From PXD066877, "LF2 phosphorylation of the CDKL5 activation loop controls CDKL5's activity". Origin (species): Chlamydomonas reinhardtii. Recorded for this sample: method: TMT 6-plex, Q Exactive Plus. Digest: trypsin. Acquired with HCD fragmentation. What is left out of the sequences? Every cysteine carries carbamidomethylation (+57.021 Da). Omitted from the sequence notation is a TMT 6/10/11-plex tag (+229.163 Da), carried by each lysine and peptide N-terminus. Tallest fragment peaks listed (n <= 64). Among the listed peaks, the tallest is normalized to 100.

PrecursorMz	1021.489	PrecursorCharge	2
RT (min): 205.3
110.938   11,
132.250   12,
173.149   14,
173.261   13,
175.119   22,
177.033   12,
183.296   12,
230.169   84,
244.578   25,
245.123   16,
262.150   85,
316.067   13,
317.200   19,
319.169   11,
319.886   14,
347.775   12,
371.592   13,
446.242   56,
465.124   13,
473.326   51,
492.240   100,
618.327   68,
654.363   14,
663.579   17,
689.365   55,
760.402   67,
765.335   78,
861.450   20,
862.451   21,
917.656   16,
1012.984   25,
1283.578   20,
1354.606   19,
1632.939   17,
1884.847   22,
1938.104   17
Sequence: SEATAATLTSDASDTESR [near certain]
Modifications: only the fixed ones
Formula: C78[13C]4H137N22[15N]O37
Intensity explained: 64%
Cleavages seen: 10 of 17
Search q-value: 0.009
Protein: VIT domain-containing protein (CHLRE_06g297800v5, A0A2K3DQQ3)
Protein's organism: Chlamydomonas reinhardtii
Neutral mass: 2040.963 Da
Residues the ladder does not order: A3-T4, L8-D11, A12-D14, T15-E16
What each peak is: 175.119 (y1); 230.169 (intact tag); 245.123 (y2-17); 262.150 (y2); 317.200 (b1); 446.242 (b2); 492.240 (y4); 618.327 (b4); 689.365 (b5); 760.402 (b6); 765.335 (y7); 861.450 (b7); 862.451 (b7 M+1)